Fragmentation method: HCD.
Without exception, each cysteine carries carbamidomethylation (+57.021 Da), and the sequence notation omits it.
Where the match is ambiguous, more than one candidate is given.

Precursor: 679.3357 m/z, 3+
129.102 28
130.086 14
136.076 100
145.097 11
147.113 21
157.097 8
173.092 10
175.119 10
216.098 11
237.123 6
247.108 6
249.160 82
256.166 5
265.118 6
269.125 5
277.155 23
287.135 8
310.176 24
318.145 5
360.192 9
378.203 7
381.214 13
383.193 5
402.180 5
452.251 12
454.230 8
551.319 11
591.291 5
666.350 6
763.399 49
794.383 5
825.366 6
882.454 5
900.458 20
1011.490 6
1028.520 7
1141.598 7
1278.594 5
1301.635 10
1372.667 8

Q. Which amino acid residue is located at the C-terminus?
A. Lysine [K].

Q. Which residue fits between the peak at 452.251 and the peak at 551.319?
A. The step is 99.068; valine (V) has residue mass 99.068 and matches it.

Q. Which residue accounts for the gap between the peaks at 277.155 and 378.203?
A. The distance between the peaks is 101.048, which fits the residue mass of threonine (T), 101.048.

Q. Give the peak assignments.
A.
y1: 147.113
y2: 310.176
y3: 381.214
y4: 452.251
y5: 551.319
y6: 666.350
y7: 763.399
y8: 900.458
y9: 1028.520
y10: 1141.598
y11: 1301.635
y12: 1372.667
y14 2+: 794.383
b2: 277.155
b3: 378.203
y1-H2O: 129.102
y1-NH3: 130.086
y8-H2O: 882.454
y9-NH3: 1011.490
b3-H2O: 360.192
a2: 249.160
int. TA-CO: 145.097
int. TA: 173.092
int. SQ: 216.098
int. YT-CO: 237.123
int. YT-H2O: 247.108
int. YT: 265.118
int. ASQ-H2O: 269.125
int. ASQ: 287.135
int. PDVA: 383.193
int. CLQ: 402.180
int. PDVAA: 454.230
imm Y: 136.076

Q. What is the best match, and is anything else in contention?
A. LYTASQACLQHPDVAAYK
ID confidence: almost certain, 99%

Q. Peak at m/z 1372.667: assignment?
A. m/z 1372.667, ion y12, the last 12 residues (ACLQHPDVAAYK), charge 1+.